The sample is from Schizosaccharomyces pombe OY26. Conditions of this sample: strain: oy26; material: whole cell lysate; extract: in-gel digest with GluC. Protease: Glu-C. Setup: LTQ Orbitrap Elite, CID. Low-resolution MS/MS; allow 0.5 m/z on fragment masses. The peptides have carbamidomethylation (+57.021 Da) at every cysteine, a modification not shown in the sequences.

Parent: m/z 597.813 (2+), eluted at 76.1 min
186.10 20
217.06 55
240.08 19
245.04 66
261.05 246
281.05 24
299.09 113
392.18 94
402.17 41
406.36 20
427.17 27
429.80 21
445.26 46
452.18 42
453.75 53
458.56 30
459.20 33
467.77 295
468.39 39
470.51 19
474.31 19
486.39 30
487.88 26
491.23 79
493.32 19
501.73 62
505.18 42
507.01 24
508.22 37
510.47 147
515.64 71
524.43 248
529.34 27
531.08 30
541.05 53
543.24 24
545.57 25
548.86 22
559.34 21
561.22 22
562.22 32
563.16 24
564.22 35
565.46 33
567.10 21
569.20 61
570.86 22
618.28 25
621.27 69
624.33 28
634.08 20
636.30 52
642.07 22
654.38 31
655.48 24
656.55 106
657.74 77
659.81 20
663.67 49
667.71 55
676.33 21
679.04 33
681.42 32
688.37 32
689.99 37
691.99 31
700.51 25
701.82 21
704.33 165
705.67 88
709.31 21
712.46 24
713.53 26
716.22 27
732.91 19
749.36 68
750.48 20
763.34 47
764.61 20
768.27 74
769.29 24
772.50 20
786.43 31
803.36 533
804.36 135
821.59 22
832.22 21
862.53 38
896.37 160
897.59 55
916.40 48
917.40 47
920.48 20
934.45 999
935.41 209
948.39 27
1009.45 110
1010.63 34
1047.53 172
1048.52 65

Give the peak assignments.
[(261.05, "y2"), (392.18, "y3"), (491.23, "y4"), (768.27, "y7"), (896.37, "y8"), (1009.45, "y9"), (186.10, "b2"), (299.09, "b3"), (427.17, "b4"), (704.33, "b7"), (803.36, "b8"), (934.45, "b9"), (467.77, "b9 2+"), (1047.53, "b10"), (524.43, "b10 2+"), (636.30, "y5-H2O"), (281.05, "b3-H2O"), (786.43, "b8-NH3"), (916.40, "b9-H2O"), (769.29, "y7 isotope"), (804.36, "b8 isotope"), (935.41, "b9 isotope"), (1010.63, "y9 isotope"), (1048.52, "b10 isotope")]

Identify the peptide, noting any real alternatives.
NALKGGYVMLE (99%)

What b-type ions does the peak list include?
b2, b3, b4, b7, b8, b9 and b10.

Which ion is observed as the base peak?
It is b9 at m/z 934.45: the first 9 residues (NALKGGYVM), charge 1+.